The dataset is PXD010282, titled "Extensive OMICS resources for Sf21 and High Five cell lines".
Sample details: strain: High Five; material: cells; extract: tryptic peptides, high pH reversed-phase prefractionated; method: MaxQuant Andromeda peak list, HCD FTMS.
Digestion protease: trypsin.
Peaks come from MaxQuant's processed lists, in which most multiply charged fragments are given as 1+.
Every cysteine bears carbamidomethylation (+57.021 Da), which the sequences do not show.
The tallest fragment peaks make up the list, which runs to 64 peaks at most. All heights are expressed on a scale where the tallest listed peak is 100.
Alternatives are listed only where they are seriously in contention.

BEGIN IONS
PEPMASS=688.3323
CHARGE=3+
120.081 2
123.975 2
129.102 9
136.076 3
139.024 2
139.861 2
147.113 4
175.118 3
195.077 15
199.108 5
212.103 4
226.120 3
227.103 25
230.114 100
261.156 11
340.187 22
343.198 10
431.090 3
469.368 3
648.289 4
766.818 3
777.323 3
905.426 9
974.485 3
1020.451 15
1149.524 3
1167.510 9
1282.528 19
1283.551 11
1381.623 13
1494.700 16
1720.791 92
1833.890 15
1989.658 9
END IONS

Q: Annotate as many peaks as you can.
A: y1 = 147.11, y2 = 261.16, y5 = 648.29, y6 = 777.32, y7 = 905.43, y8 = 1020.45, y9 = 1167.51, y10 = 1282.53, y11 = 1381.62, y12 = 1494.70, y14 = 1720.79, y15 = 1833.89, b2 = 230.11, b3 = 343.20, y1-H2O = 129.10, y9-H2O = 1149.52, b2-H2O = 212.10, int PE-CO = 199.11, int PE = 227.10, int IPE = 340.19, immonium F = 120.08

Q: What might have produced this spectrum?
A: TQIPELVDFDKEEEENK 99%